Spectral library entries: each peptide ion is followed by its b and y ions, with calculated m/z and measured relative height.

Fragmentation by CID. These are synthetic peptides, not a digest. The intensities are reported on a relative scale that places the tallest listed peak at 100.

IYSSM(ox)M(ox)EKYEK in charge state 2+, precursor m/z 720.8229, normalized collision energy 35
[276.16,8%] y2
[277.15,15%] b2
[364.19,8%] b3
[439.22,27%] y3
[495.72,4%] y7(2+)
[501.72,6%] b8(2+)
[539.23,15%] y8(2+)
[567.31,29%] y4
[583.25,100%] b9(2+)
[598.25,4%] b5
[647.77,19%] b10(2+)
[664.28,71%] y10(2+)
[696.36,8%] y5
[843.39,8%] y6
[874.33,15%] b7
[990.43,15%] y7
[1002.43,21%] b8
[1077.46,17%] y8
[1164.49,65%] y9
[1165.49,48%] b9
[1294.53,35%] b10

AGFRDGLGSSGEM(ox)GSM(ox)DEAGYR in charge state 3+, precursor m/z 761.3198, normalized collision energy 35
[276.13,5%] b3
[338.18,15%] y2
[359.19,5%] b7(2+)
[387.70,5%] b8(2+)
[395.20,52%] y3
[429.18,5%] y7(2+)
[431.21,5%] b9(2+)
[432.24,12%] b4
[466.24,48%] y4
[472.69,10%] y8(2+)
[474.73,5%] b10(2+)
[501.20,15%] y9(2+)
[503.24,15%] b11(2+)
[547.26,22%] b5
[567.76,22%] b12(2+)
[574.72,77%] y10(2+)
[595.28,30%] y5
[604.28,32%] b6
[639.24,30%] y11(2+)
[641.28,58%] b13(2+)
[667.75,35%] y12(2+)
[669.79,22%] b14(2+)
[710.31,52%] y6
[711.27,73%] y13(2+)
[713.31,35%] b15(2+)
[717.37,80%] b7
[754.79,10%] y14(2+)
[774.39,40%] b8
[783.30,35%] y15(2+)
[786.82,27%] b16(2+)
[839.84,12%] y16(2+)
[844.34,32%] b17(2+)
[857.35,50%] y7
[861.42,43%] b9
[868.35,30%] y17(2+)
[908.86,25%] b18(2+)
[925.86,8%] y18(2+)
[944.38,75%] y8
[948.45,40%] b10
[972.89,12%] b20(2+)
[1001.40,100%] y9
[1003.91,20%] y19(2+)
[1005.47,27%] b11
[1054.42,32%] b21(2+)
[1077.45,12%] y20(2+)
[1134.52,40%] b12
[1148.43,22%] y10
[1277.48,5%] y11
[1281.55,8%] b13
[1334.50,5%] y12
[1338.57,2%] b14

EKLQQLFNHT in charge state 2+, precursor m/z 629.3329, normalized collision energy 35
[257.12,10%] y2
[258.14,10%] b2
[371.17,48%] y3
[499.29,10%] b4
[500.76,10%] y8(2+)
[518.24,52%] y4
[564.81,19%] y9(2+)
[569.80,100%] b9(2+)
[740.43,16%] b6
[759.38,35%] y6
[887.44,52%] y7
[1000.52,68%] y8
[1001.54,42%] b8

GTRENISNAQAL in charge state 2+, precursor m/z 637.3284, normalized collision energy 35
[203.14,5%] y2
[315.18,3%] b3
[331.20,5%] y3
[402.23,5%] y4
[444.22,2%] b4
[472.23,10%] b9(2+)
[516.28,7%] y5
[536.26,5%] b10(2+)
[558.26,22%] b5
[571.78,100%] b11(2+)
[603.31,19%] y6
[608.82,3%] y11(2+)
[671.35,21%] b6
[716.39,2%] y7
[758.38,5%] b7
[872.42,5%] b8
[943.46,6%] b9
[959.48,1%] y9
[1071.52,4%] b10

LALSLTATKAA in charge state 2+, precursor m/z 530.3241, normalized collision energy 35
[161.09,3%] y2
[185.13,4%] b2
[289.19,4%] y3
[298.21,4%] b3
[385.24,5%] b4
[390.23,6%] y4
[438.26,4%] y9(2+)
[450.28,18%] b9(2+)
[461.27,7%] y5
[473.78,3%] y10(2+)
[485.80,100%] b10(2+)
[498.33,13%] b5
[562.32,17%] y6
[599.38,6%] b6
[670.41,4%] b7
[675.40,5%] y7
[762.44,9%] y8
[771.46,7%] b8
[875.52,7%] y9
[899.56,28%] b9
[970.59,7%] b10

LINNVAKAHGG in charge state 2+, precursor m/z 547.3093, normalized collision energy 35
[227.18,13%] b2
[270.12,14%] y3
[341.22,22%] b3
[377.23,3%] b7(2+)
[412.75,2%] b8(2+)
[434.23,100%] y9(2+)
[455.26,13%] b4
[469.25,22%] y5
[481.28,54%] b9(2+)
[490.77,30%] y10(2+)
[509.79,45%] b10(2+)
[540.29,58%] y6
[554.33,14%] b5
[625.37,5%] b6
[639.36,27%] y7
[753.40,29%] y8
[824.50,18%] b8
[867.44,68%] y9
[961.56,2%] b9

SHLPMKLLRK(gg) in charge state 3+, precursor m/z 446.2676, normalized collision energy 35
[209.13,2%] y2(2+)
[218.12,6%] b4(2+)
[225.10,48%] b2
[261.16,19%] y1
[265.67,6%] y3(2+)
[322.22,17%] y4(2+)
[338.18,40%] b3
[347.69,6%] b6(2+)
[386.26,9%] y5(2+)
[404.23,13%] b7(2+)
[417.26,58%] y2
[435.24,20%] b4
[451.78,5%] y6(2+)
[460.77,4%] b8(2+)
[500.31,100%] y7(2+)
[530.34,63%] y3
[538.82,14%] b9(2+)
[556.85,95%] y8(2+)
[566.28,22%] b5
[643.42,27%] y4
[694.37,9%] b6
[771.52,4%] y5
[902.56,1%] y6

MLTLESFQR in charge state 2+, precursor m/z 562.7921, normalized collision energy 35
[175.12,3%] y1
[245.13,22%] b2
[303.18,6%] y2
[346.18,15%] b3
[440.73,27%] y7(2+)
[450.25,10%] y3
[459.26,7%] b4
[497.27,4%] y8(2+)
[537.28,35%] y4
[588.31,12%] b5
[666.32,45%] y5
[675.34,5%] b6
[779.40,27%] y6
[822.41,2%] b7
[880.45,100%] y7
[950.47,6%] b8
[993.54,5%] y8

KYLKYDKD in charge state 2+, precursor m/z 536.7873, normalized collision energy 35
[262.14,14%] y2
[292.17,3%] b2
[334.67,1%] y5(2+)
[377.17,6%] y3
[405.25,10%] b3
[406.22,3%] b6(2+)
[470.27,100%] b7(2+)
[472.74,12%] y7(2+)
[668.33,9%] y5
[696.41,2%] b5
[781.41,21%] y6
[811.43,38%] b6
[944.47,35%] y7

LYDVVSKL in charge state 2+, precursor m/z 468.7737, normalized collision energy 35
[260.20,4%] y2
[277.15,30%] b2
[347.23,14%] y3
[392.18,27%] b3
[403.23,20%] b7(2+)
[412.23,1%] y7(2+)
[446.30,43%] y4
[491.25,14%] b4
[545.37,16%] y5
[590.32,15%] b5
[660.39,100%] y6
[677.35,8%] b6
[805.45,25%] b7
[823.46,8%] y7

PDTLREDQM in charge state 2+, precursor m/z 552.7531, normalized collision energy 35
[213.09,39%] b2
[278.12,16%] y2
[292.16,4%] b5(2+)
[314.13,17%] b3
[339.65,1%] y5(2+)
[356.68,5%] b6(2+)
[393.14,7%] y3
[396.19,8%] y6(2+)
[414.20,67%] b7(2+)
[427.22,7%] b4
[446.71,9%] y7(2+)
[478.23,99%] b8(2+)
[504.23,7%] y8(2+)
[522.19,9%] y4
[583.32,34%] b5
[678.29,35%] y5
[712.36,24%] b6
[791.37,29%] y6
[827.39,100%] b7
[892.42,96%] y7
[955.45,44%] b8
[1007.45,32%] y8